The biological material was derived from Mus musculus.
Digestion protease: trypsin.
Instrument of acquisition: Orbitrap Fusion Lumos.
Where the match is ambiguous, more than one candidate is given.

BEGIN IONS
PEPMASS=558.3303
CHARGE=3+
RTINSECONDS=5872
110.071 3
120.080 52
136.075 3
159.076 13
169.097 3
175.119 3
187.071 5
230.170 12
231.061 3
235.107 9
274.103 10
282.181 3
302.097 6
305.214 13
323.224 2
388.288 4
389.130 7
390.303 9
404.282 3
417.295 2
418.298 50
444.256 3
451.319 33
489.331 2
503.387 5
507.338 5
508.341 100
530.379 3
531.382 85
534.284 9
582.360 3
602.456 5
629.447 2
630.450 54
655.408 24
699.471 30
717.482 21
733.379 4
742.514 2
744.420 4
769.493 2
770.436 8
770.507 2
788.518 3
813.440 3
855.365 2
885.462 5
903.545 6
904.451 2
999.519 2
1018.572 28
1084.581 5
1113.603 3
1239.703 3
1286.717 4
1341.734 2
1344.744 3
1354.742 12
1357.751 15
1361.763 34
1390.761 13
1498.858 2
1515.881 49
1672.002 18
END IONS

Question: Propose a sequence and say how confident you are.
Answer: (tmtpro)-LLVSADDFGK(tmtpro), probability 99%

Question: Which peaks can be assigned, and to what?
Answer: y1 at 451.319, y2 at 508.341, y3 at 655.408, y4 at 770.436, y5 at 885.462, b1 at 418.298, b2 at 531.382, b3 at 630.450, b4 at 717.482, b5 at 788.518, b6 at 903.545, b7 at 1018.572, b4-H2O at 699.471, b5-H2O at 770.507, a1 at 390.303, a2 at 503.387, a3 at 602.456, SA internal at 159.076, AD internal at 187.071, DD internal at 231.061, SAD internal at 274.103, ADD internal at 302.097, SADD internal at 389.130, immonium F at 120.080, whole tag at 305.214

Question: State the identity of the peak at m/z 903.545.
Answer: m/z 903.545 is identified as b6, representing the first 6 residues (LLVSAD), charge 1+.

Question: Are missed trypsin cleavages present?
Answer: There are none.

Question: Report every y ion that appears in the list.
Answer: y1, y2, y3, y4 and y5.